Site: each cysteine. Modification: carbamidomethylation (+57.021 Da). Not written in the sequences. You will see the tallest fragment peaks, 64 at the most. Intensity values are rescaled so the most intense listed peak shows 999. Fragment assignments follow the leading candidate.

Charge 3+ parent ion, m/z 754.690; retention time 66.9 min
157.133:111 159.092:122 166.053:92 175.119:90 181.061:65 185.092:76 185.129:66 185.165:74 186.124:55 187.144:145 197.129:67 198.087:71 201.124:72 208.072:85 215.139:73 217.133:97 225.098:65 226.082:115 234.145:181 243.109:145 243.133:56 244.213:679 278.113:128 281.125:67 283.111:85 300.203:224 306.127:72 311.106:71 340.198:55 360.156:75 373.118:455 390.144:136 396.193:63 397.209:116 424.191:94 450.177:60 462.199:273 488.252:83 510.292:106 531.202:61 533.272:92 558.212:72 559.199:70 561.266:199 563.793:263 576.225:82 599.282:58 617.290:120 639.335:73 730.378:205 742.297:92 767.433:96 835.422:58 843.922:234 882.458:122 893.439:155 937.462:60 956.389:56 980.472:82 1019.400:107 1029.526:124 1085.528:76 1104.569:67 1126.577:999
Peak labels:
- y2 +SK, 234.145
- y3 +Y, 397.209
- y4 +I, 510.292
- y5 +E, 639.335
- y6 +K, 767.433
- y7 +D, 882.458
- y8 +F, 1029.526
- y9 +P, 1126.577
- y9^2, 563.793
- y14^2, 843.922
- b2 +QN, 243.109
- b3 +M[Oxidation], 390.144
- b4 +W, 576.225
- b2-18, 225.098
- b2-17, 226.082
- b3-17, 373.118
- b4-18, 558.212
- b4-17, 559.199
- b6-18, 742.297
- b8-18, 1019.400
- PS internal, 185.092
- VP internal, 197.129
- EI-28 internal, 215.139
- EI internal, 243.133
- YN internal, 278.113
- PFD internal, 360.156
- PSYN internal, 462.199
- PFDK internal, 488.252
- PSYNV internal, 561.266
- PFDKE internal, 617.290
- PFDKEI internal, 730.378
- immonium W, 159.092
Candidate: QNM[Oxidation]WPSYNVPFDKEIYSK
Assignment confidence: 99%
Molecular formula: C104H148N24O31S
Calculated monoisotopic mass: 2261.0463 Da
Cleavages seen: 11 of 17
Protein match: Phospholipase B-like (EHI_097630, C4M934)
Residues: 365-382
Observed mass: 2261.048 Da
Order not fixed by the main ion series: Q1-N2, P5-V9, S17-K18

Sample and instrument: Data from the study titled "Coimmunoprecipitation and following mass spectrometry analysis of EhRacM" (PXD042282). The sample is from Entamoeba histolytica HM-1:IMSS. Experimental condition: strain: HM-1:IMSS; material: trophozoites; genotype: empty vector (pEhEx-HA mock); treatment: DSP crosslinking; medium: BIS medium; extract: anti-HA co-immunoprecipitation eluate. Cleavage enzyme: trypsin. The spectra were recorded on Orbitrap Fusion Lumos.